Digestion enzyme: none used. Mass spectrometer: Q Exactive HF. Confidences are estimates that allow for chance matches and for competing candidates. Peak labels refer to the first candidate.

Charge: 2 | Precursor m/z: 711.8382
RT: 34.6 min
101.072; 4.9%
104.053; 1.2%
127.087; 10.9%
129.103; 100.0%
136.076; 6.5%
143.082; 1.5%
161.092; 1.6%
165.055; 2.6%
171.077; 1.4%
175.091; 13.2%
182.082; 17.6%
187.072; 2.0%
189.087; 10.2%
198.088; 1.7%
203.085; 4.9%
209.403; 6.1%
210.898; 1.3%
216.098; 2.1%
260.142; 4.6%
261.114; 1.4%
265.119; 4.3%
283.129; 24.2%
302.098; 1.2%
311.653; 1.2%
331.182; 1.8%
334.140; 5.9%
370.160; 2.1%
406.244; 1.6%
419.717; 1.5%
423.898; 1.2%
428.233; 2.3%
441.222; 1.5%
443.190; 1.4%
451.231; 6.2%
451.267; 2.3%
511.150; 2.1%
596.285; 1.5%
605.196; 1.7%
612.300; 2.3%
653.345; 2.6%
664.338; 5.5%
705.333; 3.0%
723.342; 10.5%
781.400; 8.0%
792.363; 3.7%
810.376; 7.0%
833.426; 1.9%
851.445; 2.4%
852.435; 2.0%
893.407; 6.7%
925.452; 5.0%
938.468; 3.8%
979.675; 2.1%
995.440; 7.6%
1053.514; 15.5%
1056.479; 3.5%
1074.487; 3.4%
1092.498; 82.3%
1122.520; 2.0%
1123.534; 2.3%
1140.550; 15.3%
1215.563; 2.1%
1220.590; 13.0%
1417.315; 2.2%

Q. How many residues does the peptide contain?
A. Length: 14 residues.

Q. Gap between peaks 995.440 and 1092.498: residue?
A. The residue mass of proline (P) is 97.053, which matches the gap of 97.058.

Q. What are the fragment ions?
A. 182.08 y1 +Y, 283.13 y2 +T, 370.16 y3 +S, 995.44 y10, 1092.50 y11 +P, 1220.59 y12 +K, 203.09 b2 +AM, 331.18 b3 +K, 428.23 b4 +P, 653.35 b7 +PGA, 781.40 b8 +Q, 419.72 b9++ +G, 925.45 b10 +S, 1053.51 b11 +Q, 1140.55 b12 +S, 265.12 y2-H2O, 1074.49 y11-H2O, 1123.53 b12-NH3, 612.30 b13-H2O++, 175.09 a2, 161.09 ST-CO internal, 171.08 ST-H2O internal, 189.09 ST internal, 198.09 SQ-H2O internal, 216.10 SQ internal, 260.14 MK internal, 451.23 PPGAQ internal, 101.07 Imm-Q, 104.05 Imm-M, 136.08 Imm-Y

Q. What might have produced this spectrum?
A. AMKPPGAQGSQSTY
P(correct): 0.99

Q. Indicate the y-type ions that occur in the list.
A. y1, y2, y3, y10, y11 and y12.

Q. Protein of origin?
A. Cyclin-dependent kinase 2-associated protein 2 (CDK2AP2, O75956), residues 61 to 74.

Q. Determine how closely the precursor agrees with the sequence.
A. The computed m/z is 711.8377; the error is therefore +0.7 ppm.

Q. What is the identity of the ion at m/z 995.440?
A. The m/z 995.440 peak is y10, meaning the last 10 residues (PGAQGSQSTY), charge 1+.